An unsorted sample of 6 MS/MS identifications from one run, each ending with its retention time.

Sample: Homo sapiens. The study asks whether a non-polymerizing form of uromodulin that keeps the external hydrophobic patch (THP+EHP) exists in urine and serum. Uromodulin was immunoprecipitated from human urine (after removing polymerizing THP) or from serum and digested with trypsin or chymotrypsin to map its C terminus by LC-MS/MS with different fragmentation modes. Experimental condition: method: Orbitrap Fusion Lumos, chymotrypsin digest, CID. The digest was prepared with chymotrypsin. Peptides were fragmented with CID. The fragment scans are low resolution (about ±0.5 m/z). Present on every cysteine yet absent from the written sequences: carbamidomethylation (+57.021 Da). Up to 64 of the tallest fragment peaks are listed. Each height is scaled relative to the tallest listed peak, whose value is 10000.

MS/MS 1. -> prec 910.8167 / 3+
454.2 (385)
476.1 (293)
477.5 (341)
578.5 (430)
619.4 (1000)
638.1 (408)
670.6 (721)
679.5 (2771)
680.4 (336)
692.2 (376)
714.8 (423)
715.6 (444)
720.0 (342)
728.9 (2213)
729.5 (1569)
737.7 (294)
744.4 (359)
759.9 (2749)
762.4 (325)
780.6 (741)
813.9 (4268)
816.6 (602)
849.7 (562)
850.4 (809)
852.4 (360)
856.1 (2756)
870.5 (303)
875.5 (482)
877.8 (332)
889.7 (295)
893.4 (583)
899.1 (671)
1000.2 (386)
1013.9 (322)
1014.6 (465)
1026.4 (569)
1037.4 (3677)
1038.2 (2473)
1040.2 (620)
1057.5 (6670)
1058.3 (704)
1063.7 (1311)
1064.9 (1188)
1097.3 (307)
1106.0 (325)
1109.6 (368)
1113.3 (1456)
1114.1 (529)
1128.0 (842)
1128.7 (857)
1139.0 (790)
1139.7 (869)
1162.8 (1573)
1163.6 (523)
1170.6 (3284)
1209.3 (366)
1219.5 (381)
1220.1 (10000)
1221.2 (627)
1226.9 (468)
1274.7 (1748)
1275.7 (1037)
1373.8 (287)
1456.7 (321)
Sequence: RVTTVASHTSDSDVPSGVTEVVVKLF
Confidence in the match: 99%
Annotation:
454.2 (385) none
476.1 (293) none
477.5 (341) none
578.5 (430) none
619.4 (1000) none
638.1 (408) none
670.6 (721) none
679.5 (2771) b13^2+
680.4 (336) none
692.2 (376) none
714.8 (423) none
715.6 (444) b7
720.0 (342) none
728.9 (2213) b14^2+
729.5 (1569) none
737.7 (294) none
744.4 (359) none
759.9 (2749) none
762.4 (325) none
780.6 (741) none
813.9 (4268) none
816.6 (602) none
849.7 (562) none
850.4 (809) none
852.4 (360) b8
856.1 (2756) b25^3+
870.5 (303) none
875.5 (482) none
877.8 (332) none
889.7 (295) y17^2+
893.4 (583) none
899.1 (671) b18^2+
1000.2 (386) none
1013.9 (322) b20^2+
1014.6 (465) none
1026.4 (569) none
1037.4 (3677) none
1038.2 (2473) none
1040.2 (620) none
1057.5 (6670) none
1058.3 (704) none
1063.7 (1311) b21^2+
1064.9 (1188) none
1097.3 (307) none
1106.0 (325) none
1109.6 (368) none
1113.3 (1456) b22^2+
1114.1 (529) none
1128.0 (842) y22-H2O^2+
1128.7 (857) none
1139.0 (790) none
1139.7 (869) none
1162.8 (1573) b23^2+
1163.6 (523) none
1170.6 (3284) none
1209.3 (366) none
1219.5 (381) none
1220.1 (10000) none
1221.2 (627) none
1226.9 (468) none
1274.7 (1748) y12
1275.7 (1037) y12 isotope
1373.8 (287) y13
1456.7 (321) b14
Elution time: 114.6 minutes

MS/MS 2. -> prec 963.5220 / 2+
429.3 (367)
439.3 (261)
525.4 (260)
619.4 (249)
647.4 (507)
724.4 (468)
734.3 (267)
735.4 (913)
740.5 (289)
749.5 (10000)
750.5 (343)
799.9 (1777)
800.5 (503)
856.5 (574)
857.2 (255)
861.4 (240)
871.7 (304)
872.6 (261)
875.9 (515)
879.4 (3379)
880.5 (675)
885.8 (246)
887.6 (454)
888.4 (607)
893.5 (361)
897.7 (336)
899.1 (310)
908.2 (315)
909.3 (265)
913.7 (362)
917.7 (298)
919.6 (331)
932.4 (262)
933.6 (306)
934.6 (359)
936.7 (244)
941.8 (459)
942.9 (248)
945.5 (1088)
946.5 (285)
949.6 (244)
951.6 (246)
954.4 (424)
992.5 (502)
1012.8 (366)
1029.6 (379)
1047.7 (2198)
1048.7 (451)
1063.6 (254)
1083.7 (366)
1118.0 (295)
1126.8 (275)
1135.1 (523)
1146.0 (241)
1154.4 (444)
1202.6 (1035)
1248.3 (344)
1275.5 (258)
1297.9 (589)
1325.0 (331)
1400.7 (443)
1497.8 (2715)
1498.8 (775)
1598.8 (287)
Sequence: TIITPPTPIIPDDHPLW
Confidence in the match: 99%
Annotation:
429.3 (367) b4
439.3 (261) none
525.4 (260) none
619.4 (249) none
647.4 (507) none
724.4 (468) b7
734.3 (267) none
735.4 (913) none
740.5 (289) none
749.5 (10000) y13^2+
750.5 (343) none
799.9 (1777) y14^2+
800.5 (503) none
856.5 (574) y15^2+
857.2 (255) none
861.4 (240) y7-H2O
871.7 (304) none
872.6 (261) none
875.9 (515) none
879.4 (3379) y7
880.5 (675) y7 isotope
885.8 (246) none
887.6 (454) none
888.4 (607) none
893.5 (361) none
897.7 (336) none
899.1 (310) none
908.2 (315) none
909.3 (265) none
913.7 (362) none
917.7 (298) none
919.6 (331) none
932.4 (262) none
933.6 (306) none
934.6 (359) b9
936.7 (244) none
941.8 (459) none
942.9 (248) none
945.5 (1088) none
946.5 (285) none
949.6 (244) none
951.6 (246) none
954.4 (424) none
992.5 (502) y8
1012.8 (366) none
1029.6 (379) b10-H2O
1047.7 (2198) b10
1048.7 (451) b10 isotope
1063.6 (254) none
1083.7 (366) none
1118.0 (295) none
1126.8 (275) none
1135.1 (523) none
1146.0 (241) none
1154.4 (444) none
1202.6 (1035) y10
1248.3 (344) none
1275.5 (258) none
1297.9 (589) none
1325.0 (331) none
1400.7 (443) y12
1497.8 (2715) y13
1498.8 (775) y13 isotope
1598.8 (287) y14
Elution time: 138.9 minutes

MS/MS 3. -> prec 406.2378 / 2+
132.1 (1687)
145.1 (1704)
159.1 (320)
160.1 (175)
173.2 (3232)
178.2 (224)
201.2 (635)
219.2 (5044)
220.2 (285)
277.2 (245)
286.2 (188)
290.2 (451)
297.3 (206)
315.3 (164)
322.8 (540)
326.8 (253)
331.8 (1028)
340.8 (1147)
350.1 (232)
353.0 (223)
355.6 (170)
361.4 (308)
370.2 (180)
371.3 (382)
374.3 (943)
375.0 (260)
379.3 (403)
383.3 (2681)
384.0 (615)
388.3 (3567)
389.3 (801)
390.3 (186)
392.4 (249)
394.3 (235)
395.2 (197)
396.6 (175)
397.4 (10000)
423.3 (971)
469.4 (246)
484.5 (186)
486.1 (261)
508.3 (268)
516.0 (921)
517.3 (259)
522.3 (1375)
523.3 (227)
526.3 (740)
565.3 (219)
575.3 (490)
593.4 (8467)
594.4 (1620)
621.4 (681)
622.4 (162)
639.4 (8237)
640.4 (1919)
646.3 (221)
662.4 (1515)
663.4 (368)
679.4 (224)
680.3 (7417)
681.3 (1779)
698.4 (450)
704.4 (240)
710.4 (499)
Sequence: TALHVASL
Confidence in the match: 99%
Annotation:
132.1 (1687) y1
145.1 (1704) a2
159.1 (320) none
160.1 (175) none
173.2 (3232) b2
178.2 (224) none
201.2 (635) y2-H2O
219.2 (5044) y2
220.2 (285) none
277.2 (245) none
286.2 (188) b3
290.2 (451) y3
297.3 (206) none
315.3 (164) none
322.8 (540) none
326.8 (253) none
331.8 (1028) none
340.8 (1147) b7^2+
350.1 (232) none
353.0 (223) none
355.6 (170) none
361.4 (308) none
370.2 (180) none
371.3 (382) y4-H2O
374.3 (943) none
375.0 (260) none
379.3 (403) none
383.3 (2681) none
384.0 (615) none
388.3 (3567) none
389.3 (801) y4
390.3 (186) y4 isotope
392.4 (249) none
394.3 (235) none
395.2 (197) none
396.6 (175) none
397.4 (10000) prec-H2O^2+
423.3 (971) b4
469.4 (246) none
484.5 (186) none
486.1 (261) none
508.3 (268) y5-H2O
516.0 (921) none
517.3 (259) none
522.3 (1375) b5
523.3 (227) b5 isotope
526.3 (740) y5
565.3 (219) a6
575.3 (490) b6-H2O
593.4 (8467) b6
594.4 (1620) b6 isotope
621.4 (681) y6-H2O
622.4 (162) y6-H2O isotope
639.4 (8237) y6
640.4 (1919) y6 isotope
646.3 (221) none
662.4 (1515) b7-H2O
663.4 (368) b7-H2O isotope
679.4 (224) none
680.3 (7417) b7
681.3 (1779) b7 isotope
698.4 (450) none
704.4 (240) none
710.4 (499) y7
Elution time: 36.9 minutes

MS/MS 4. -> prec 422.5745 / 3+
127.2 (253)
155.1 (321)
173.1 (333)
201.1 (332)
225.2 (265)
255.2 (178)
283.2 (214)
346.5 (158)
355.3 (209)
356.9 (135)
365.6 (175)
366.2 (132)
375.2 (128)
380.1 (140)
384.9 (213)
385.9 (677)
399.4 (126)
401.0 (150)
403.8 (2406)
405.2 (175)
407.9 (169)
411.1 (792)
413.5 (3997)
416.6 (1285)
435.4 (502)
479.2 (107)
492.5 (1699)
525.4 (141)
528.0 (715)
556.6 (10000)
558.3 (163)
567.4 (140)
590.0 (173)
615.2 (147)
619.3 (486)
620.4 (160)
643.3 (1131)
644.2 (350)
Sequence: GPGANVGRPARTL
Confidence in the match: 99%
Annotation:
127.2 (253) a2
155.1 (321) b2
173.1 (333) none
201.1 (332) none
225.2 (265) none
255.2 (178) none
283.2 (214) b4
346.5 (158) none
355.3 (209) b8^2+
356.9 (135) none
365.6 (175) none
366.2 (132) none
375.2 (128) none
380.1 (140) none
384.9 (213) none
385.9 (677) y7^2+
399.4 (126) none
401.0 (150) none
403.8 (2406) b9^2+ or y12^3+
405.2 (175) none
407.9 (169) none
411.1 (792) none
413.5 (3997) none
416.6 (1285) prec-H2O^3+
435.4 (502) y8^2+
479.2 (107) none
492.5 (1699) y9^2+
525.4 (141) none
528.0 (715) y10^2+
556.6 (10000) y11^2+
558.3 (163) none
567.4 (140) none
590.0 (173) none
615.2 (147) none
619.3 (486) none
620.4 (160) none
643.3 (1131) none
644.2 (350) none
Elution time: 20.5 minutes

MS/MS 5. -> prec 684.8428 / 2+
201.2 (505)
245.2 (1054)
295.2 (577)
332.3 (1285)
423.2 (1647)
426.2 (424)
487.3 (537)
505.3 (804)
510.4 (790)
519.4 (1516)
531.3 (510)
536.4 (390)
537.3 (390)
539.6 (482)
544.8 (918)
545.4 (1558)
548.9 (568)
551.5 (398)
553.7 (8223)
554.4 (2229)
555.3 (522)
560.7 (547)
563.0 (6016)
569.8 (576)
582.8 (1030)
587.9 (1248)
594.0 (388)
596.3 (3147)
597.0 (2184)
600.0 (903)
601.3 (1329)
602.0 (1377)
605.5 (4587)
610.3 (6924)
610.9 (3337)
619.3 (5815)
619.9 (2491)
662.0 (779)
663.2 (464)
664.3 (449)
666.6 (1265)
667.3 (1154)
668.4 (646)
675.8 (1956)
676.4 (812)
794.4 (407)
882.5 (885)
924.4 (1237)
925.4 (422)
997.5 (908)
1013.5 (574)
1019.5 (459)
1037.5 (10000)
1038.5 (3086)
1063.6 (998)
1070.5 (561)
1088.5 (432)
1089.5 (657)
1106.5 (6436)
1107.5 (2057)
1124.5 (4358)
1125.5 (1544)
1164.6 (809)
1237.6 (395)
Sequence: SGVQDGHQDISLL
Confidence in the match: 99%
Annotation:
201.2 (505) none
245.2 (1054) y2
295.2 (577) none
332.3 (1285) y3
423.2 (1647) none
426.2 (424) none
487.3 (537) b5
505.3 (804) none
510.4 (790) none
519.4 (1516) b10^2+
531.3 (510) none
536.4 (390) none
537.3 (390) none
539.6 (482) none
544.8 (918) none
545.4 (1558) none
548.9 (568) none
551.5 (398) none
553.7 (8223) none
554.4 (2229) none
555.3 (522) none
560.7 (547) none
563.0 (6016) b11^2+ or y10^2+
569.8 (576) none
582.8 (1030) none
587.9 (1248) none
594.0 (388) none
596.3 (3147) none
597.0 (2184) none
600.0 (903) none
601.3 (1329) none
602.0 (1377) none
605.5 (4587) none
610.3 (6924) none
610.9 (3337) none
619.3 (5815) b12^2+
619.9 (2491) none
662.0 (779) none
663.2 (464) none
664.3 (449) none
666.6 (1265) none
667.3 (1154) none
668.4 (646) none
675.8 (1956) prec-H2O^2+
676.4 (812) none
794.4 (407) none
882.5 (885) y8
924.4 (1237) b9
925.4 (422) b9 isotope
997.5 (908) y9
1013.5 (574) none
1019.5 (459) b10-H2O
1037.5 (10000) b10
1038.5 (3086) b10 isotope
1063.6 (998) none
1070.5 (561) none
1088.5 (432) none
1089.5 (657) none
1106.5 (6436) b11-H2O
1107.5 (2057) none
1124.5 (4358) b11
1125.5 (1544) none
1164.6 (809) none
1237.6 (395) b12
Elution time: 60.5 minutes

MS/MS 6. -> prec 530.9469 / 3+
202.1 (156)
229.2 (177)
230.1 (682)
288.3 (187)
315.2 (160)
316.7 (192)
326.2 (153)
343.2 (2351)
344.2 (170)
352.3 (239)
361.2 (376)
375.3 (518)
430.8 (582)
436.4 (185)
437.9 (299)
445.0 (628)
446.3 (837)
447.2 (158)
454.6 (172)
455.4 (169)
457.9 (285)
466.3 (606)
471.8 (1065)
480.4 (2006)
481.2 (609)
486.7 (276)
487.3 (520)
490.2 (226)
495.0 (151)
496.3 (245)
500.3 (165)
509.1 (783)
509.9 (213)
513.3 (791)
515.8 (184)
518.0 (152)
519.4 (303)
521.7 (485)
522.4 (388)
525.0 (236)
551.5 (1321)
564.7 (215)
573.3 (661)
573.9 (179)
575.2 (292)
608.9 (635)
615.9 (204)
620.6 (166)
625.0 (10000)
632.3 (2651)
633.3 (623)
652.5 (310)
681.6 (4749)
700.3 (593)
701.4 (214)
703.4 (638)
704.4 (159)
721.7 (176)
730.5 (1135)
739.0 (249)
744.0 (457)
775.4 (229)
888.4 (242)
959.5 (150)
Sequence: NDIFERIAGEASRL
Confidence in the match: 99%
Annotation:
202.1 (156) none
229.2 (177) none
230.1 (682) b2
288.3 (187) none
315.2 (160) none
316.7 (192) none
326.2 (153) none
343.2 (2351) b3
344.2 (170) none
352.3 (239) y7^2+
361.2 (376) none
375.3 (518) y3
430.8 (582) none
436.4 (185) none
437.9 (299) none
445.0 (628) b7^2+
446.3 (837) y4
447.2 (158) y4 isotope
454.6 (172) none
455.4 (169) none
457.9 (285) none
466.3 (606) none
471.8 (1065) none
480.4 (2006) b8^2+
481.2 (609) none
486.7 (276) none
487.3 (520) none
490.2 (226) b4
495.0 (151) none
496.3 (245) none
500.3 (165) none
509.1 (783) none
509.9 (213) none
513.3 (791) none
515.8 (184) none
518.0 (152) none
519.4 (303) none
521.7 (485) none
522.4 (388) none
525.0 (236) none
551.5 (1321) y10^2+
564.7 (215) none
573.3 (661) b10^2+
573.9 (179) none
575.2 (292) y5
608.9 (635) b11^2+
615.9 (204) none
620.6 (166) none
625.0 (10000) y11^2+
632.3 (2651) y6
633.3 (623) y6 isotope
652.5 (310) b12^2+
681.6 (4749) y12^2+
700.3 (593) none
701.4 (214) none
703.4 (638) y7
704.4 (159) y7 isotope
721.7 (176) none
730.5 (1135) b13^2+
739.0 (249) y13^2+
744.0 (457) none
775.4 (229) b6
888.4 (242) b7
959.5 (150) b8
Elution time: 111.1 minutes